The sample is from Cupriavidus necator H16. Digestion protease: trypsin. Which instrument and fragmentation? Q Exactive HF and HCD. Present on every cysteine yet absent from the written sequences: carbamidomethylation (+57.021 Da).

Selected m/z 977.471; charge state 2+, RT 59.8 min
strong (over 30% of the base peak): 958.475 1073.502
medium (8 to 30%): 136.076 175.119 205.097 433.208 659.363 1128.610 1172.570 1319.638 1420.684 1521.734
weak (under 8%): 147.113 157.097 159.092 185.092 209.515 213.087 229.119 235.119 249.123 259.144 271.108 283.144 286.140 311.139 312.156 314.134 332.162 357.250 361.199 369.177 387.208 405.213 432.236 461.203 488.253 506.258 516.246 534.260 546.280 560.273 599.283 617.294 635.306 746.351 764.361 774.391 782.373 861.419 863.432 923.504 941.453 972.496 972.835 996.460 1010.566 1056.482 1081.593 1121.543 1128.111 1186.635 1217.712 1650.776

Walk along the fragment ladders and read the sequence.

The precursor sits at m/z 977.471 with charge 2+, so the neutral mass is 1952.927 Da.

Take water plus a proton (19.018) as the start and read the y series from the C-terminus:
y1 175.119: +156.101 = R
y2 361.199: +186.080 = W
y3 432.236: +71.037 = A
y4 546.280: +114.044 = N
y5 659.363: +113.083 = L/I
y6 774.391: +115.028 = D
y7 861.419: +87.028 = S
y8 958.475: +97.056 = P
y9 1073.502: +115.027 = D
y10 1172.570: +99.068 = V
y11 1319.638: +147.068 = F
y12 1420.684: +101.046 = T
y13 1521.734: +101.050 = T
y14 1650.776: +129.042 = E
Beyond the last y ion, up to the whole peptide (MH+): 303.16 = a gap consistent with F + R

b series, N-terminal end first, starting from the mass of a proton (1.007):
b2 205.097: +204.090 = a gap consistent with F + G
b4 433.208: +228.111 = a gap consistent with D + L/I, or E + V, or M + P
b5 534.260: +101.052 = T
b6 635.306: +101.046 = T
b7 782.373: +147.067 = F
b9 996.460: +214.087 = a gap consistent with D + V

Given the precursor mass, the b ion at 205.097 and the y ion at 1650.776 break bonds that are 99.07 apart: V

Together the steps give [204.090 Da]VETTFVDPSDLNAWR, with each open stretch written as its mass. Leu and Ile weigh the same, so both are written L.

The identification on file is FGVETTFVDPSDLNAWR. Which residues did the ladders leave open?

204.090 Da is FG, whose residues add up to 204.090.
The whole peptide comes to 1952.927 Da, against 1952.927 measured.

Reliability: very strong, 99%
Fragment matches: y1 +R (175.119); y2 +W (361.199); y3 +A (432.236); y4 +N (546.280); y5 +L (659.363); y6 +D (774.391); y7 +S (861.419); y8 +P (958.475); y9 +D (1073.502); y10 +V (1172.570); y11 +F (1319.638); y12 +T (1420.684); y13 +T (1521.734); y14 +E (1650.776); b2 +FG (205.097); b4 +VE (433.208); b5 +T (534.260); b6 +T (635.306); b7 +F (782.373); b9 +VD (996.460); y8-17 (941.453); y9-17 (1056.482); b5-18 (516.246); b6-18 (617.294); b7-18 (764.361); b8-18 (863.432); a4 (405.213); a5 (506.258); int(GV) (157.097); int(PS) (185.092); int(DP) (213.087); int(VE) (229.119); int(TF) (249.123); int(GVE) (286.140); int(VDP) (312.156); imm W (159.092)